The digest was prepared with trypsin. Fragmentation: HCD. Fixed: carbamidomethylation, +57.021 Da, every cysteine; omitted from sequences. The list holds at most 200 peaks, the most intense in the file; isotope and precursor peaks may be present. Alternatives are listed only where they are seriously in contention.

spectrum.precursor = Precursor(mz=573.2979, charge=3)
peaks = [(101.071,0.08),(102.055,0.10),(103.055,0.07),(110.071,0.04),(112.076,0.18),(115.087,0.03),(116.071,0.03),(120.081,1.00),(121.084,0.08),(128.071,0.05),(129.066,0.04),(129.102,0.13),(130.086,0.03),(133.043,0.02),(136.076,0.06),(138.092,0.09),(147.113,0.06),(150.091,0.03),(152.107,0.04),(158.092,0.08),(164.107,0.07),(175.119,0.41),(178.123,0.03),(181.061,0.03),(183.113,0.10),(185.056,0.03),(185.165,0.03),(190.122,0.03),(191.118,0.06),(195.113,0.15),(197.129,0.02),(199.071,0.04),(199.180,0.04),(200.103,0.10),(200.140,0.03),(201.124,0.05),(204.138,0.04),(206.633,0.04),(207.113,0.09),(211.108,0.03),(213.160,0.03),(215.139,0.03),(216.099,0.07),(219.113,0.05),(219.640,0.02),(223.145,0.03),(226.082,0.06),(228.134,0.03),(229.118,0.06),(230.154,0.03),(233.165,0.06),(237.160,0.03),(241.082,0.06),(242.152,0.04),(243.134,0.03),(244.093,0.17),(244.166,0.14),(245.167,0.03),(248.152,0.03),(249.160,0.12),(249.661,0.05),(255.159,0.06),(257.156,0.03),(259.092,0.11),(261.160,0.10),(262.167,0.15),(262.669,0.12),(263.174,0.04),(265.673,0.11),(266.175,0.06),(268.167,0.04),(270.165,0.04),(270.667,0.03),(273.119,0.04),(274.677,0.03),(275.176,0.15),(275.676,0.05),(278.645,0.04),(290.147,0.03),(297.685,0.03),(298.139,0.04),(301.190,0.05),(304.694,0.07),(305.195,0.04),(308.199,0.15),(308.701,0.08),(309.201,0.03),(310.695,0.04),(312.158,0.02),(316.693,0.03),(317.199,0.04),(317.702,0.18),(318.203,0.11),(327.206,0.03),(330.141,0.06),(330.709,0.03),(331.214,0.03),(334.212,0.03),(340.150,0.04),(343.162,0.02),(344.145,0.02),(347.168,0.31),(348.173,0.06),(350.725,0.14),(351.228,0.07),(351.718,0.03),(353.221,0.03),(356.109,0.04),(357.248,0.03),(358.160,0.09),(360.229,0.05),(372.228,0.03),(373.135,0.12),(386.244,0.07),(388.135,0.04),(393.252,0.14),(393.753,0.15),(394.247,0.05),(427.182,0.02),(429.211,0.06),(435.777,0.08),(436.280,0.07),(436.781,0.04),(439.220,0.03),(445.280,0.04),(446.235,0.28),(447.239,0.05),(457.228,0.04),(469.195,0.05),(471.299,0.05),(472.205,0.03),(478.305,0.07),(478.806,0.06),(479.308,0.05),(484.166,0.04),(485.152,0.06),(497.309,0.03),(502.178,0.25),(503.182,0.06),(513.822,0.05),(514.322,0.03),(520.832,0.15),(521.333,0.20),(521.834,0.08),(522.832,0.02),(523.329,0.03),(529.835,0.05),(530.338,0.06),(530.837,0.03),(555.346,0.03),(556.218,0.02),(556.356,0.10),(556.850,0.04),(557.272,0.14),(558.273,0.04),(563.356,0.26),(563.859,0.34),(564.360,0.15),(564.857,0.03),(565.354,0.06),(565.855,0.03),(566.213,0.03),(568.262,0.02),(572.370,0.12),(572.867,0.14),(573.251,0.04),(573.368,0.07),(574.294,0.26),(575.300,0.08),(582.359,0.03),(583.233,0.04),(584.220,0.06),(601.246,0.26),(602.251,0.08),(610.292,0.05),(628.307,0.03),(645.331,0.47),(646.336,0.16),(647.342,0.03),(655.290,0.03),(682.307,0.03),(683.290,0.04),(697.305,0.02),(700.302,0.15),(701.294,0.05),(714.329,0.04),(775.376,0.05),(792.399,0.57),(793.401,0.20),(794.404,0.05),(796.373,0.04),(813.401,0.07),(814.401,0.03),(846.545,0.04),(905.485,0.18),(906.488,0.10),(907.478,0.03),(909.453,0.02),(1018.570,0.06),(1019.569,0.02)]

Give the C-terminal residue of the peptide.
The residue is arginine (R).

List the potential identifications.
NEEEVVILFAQVGDR (near certain, 99%)

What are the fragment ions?
y1+ +R 175.119, y2+ +D 290.147, y3+ +G 347.168, y4+ +V 446.235, y6+ +AQ 645.331, y7+ +F 792.399, y8+ +L 905.485, y9+ +I 1018.570, b2+ +NE 244.093, b3+ +E 373.135, b4+ +E 502.178, b5+ +V 601.246, b7+ +VI 813.401, y1-NH3+ 158.092, y2-NH3+ 273.119, y3-NH3+ 330.141, y4-NH3+ 429.211, y5-NH3+ 557.272, y5-H2O++ 278.645, y6-NH3+ 628.307, y7-NH3+ 775.376, b2-H2O+ 226.082, b3-NH3+ 356.109, b4-H2O+ 484.166, b4-NH3+ 485.152, b5-H2O+ 583.233, b5-NH3+ 584.220, b6-H2O+ 682.307, b6-NH3+ 683.290, b7-NH3+ 796.373, b8-NH3+ 909.453, a2+ 216.099, a5+ 573.251, int(VI-CO) 185.165, int(FA-CO) 191.118, int(AQ) 200.103, int(QV-CO) 200.140, int(EV-CO) 201.124, int(EV-H2O) 211.108, int(VI) 213.160, int(FA) 219.113, int(QV) 228.134, int(EV) 229.118, int(LF-CO) 233.165, int(EE-H2O) 241.082, int(EE) 259.092, int(LF) 261.160, int(EEV-H2O) 340.150, int(EEV) 358.160, int(EEE) 388.135, int(ILFA) 445.280, int(EEVV) 457.228, imm Q 101.071, imm E 102.055, imm F 120.081, imm F M+1 121.084, y3+ M+1 348.173, y4+ M+1 447.239, b4+ M+1 503.182, y5-NH3+ M+1 558.273, b5+ M+1 602.251, y6+ M+1 646.336, y6+ M+2 647.342, y7+ M+1 793.401, y7+ M+2 794.404, b7+ M+1 814.401, y8+ M+1 906.488, y9+ M+1 1019.569

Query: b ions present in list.
b2, b3, b4, b5 and b7.

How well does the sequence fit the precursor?
Since the calculated m/z is 573.2967, the error works out to +2.1 ppm.